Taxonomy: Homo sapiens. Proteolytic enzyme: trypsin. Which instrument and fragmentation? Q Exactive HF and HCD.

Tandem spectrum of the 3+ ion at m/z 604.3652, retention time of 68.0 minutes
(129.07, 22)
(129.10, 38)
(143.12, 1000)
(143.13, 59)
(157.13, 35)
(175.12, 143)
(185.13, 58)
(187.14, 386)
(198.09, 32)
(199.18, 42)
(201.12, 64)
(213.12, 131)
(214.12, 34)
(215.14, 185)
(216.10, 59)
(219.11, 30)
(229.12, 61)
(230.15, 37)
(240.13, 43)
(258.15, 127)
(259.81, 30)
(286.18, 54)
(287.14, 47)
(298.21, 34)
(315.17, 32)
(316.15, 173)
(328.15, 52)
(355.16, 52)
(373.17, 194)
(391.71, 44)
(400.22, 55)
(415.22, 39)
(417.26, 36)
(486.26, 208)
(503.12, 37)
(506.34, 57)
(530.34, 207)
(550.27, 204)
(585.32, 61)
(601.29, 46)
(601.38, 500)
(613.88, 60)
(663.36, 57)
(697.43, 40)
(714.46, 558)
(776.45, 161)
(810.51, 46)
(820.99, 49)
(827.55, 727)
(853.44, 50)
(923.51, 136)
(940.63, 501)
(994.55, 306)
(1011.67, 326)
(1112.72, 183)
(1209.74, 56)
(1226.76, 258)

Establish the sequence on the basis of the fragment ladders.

Precursor m/z = 604.3652, charge = 3+, neutral mass = 1810.074 Da.

y ladder, read from the C-terminal end, beginning with water plus a proton (19.018):
y1 175.12: +156.10 = R
y3 417.26: +242.14 = a gap that fits E + L/I, or K + N (order open)
y4 530.34: +113.08 = L/I
y5 601.38: +71.04 = A
y6 714.46: +113.08 = L/I
y7 827.55: +113.09 = L/I
y8 940.63: +113.08 = L/I
y9 1011.67: +71.04 = A
y10 1112.72: +101.05 = T
y11 1226.76: +114.04 = N
Delta mass, final y ion to intact peptide (MH+): 584.32 = an unresolved gap

The b series is read from the N-terminus and starts from a proton (1.007):
b2 258.15: +257.14 = a gap that fits E + K, or R + T (order open)
b3 373.17: +115.02 = D
b4 486.26: +113.09 = L/I
b5 585.32: +99.06 = V

Result: [257.14 Da]DLVNTALLLAL[242.14 Da]R, incomplete where a mass is shown. Each L may be isoleucine.

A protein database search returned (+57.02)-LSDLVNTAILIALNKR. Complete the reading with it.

257.14: (+57.02)-LS, 257.138 by calculation
242.14: NK, 242.138 by calculation
Peptide mass: 1810.068 Da (calculated).

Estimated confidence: 0.85
Assignments: 143.12: a1 | 157.13: int. AI-28 | 175.12: y1 | 185.13: int. AI | 198.09: int. NT-18 | 201.12: int. DL-28 | 214.12: int. VN | 216.10: int. NT | 229.12: int. DL | 230.15: a2 | 240.13: b2-18 | 258.15: b2 | 286.18: int. TAI | 287.14: int. NTA | 298.21: int. AIL | 315.17: int. VNT | 316.15: int. SDL | 355.16: b3-18 | 373.17: b3 | 415.22: int. SDLV | 417.26: y3 | 486.26: b4 | 506.34: y9(2+) | 530.34: y4 | 585.32: b5 | 601.38: y5 | 613.88: y11(2+) | 714.46: y6 | 810.51: y7-17 | 820.99: y15(2+) | 827.55: y7 | 853.44: b8-18 | 940.63: y8 | 1011.67: y9 | 1112.72: y10 | 1209.74: y11-17 | 1226.76: y11